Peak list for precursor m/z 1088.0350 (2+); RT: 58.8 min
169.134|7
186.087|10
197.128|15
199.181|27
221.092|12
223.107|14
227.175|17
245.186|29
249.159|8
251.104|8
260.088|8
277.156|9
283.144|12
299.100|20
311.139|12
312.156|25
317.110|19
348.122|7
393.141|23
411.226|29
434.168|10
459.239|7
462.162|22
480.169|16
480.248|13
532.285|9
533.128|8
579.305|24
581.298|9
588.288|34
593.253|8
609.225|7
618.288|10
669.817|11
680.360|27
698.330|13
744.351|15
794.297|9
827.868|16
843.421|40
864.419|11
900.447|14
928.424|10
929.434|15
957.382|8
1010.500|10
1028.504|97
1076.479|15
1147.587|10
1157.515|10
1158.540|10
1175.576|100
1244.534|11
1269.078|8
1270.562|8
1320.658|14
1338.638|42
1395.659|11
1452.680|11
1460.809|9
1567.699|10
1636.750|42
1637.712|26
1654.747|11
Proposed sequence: VPVDPATYGQFYGGDSYIIL (prob. 0.90) / PVVDPATYGQFYGGDSYIIL (prob. 0.10)
Error: -0.8 ppm; Bonds covered: 14 of 19; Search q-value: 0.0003; Neutral mass: 2174.055 Da; Cleavage: one end was not made by the enzyme; Order not fixed by the main ion series: V1-P2, V3-D4, P5-A6, Y17-I18
Annotation, assuming the first: {"b11": 1175.576, "b10": 1028.504, "b16-18": 1636.750, "b12": 1338.638, "b8": 843.421, "y2": 245.186, "b4": 411.226, "b7": 680.360, "b16-17": 1637.712, "int(PVD)": 312.156, "b6": 579.305, "int(YGGD)": 393.141, "int(GGDS)": 317.110, "y2-18": 227.175, "b2": 197.128, "int(SY-28)": 223.107, "b9": 900.447, "int(PVDPA)": 480.248, "int(FY)": 311.139, "int(FY-28)": 283.144, "int(YG)": 221.092, "b13": 1395.659, "b16": 1654.747, "b14": 1452.680, "int(PATYGQ)": 618.288, "b15": 1567.699, "y10": 1147.587, "b11-17": 1158.540, "int(GQ)": 186.087, "b10-18": 1010.500, "int(YI)": 277.156, "int(SY)": 251.104, "int(GDS)": 260.088, "int(YI-28)": 249.159, "a2": 169.134}

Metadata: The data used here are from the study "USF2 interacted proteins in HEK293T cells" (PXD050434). Taxon: Homo sapiens. The sample: strain: HEK293T; material: cells; genotype: overexpression of GFP-USF2; treatment: GFP-Trap pull-down (bait GFP-USF2); extract: GFP-Trap eluate. Proteolysis: trypsin. Fragment spectra were generated by HCD and measured on Orbitrap Exploris 240.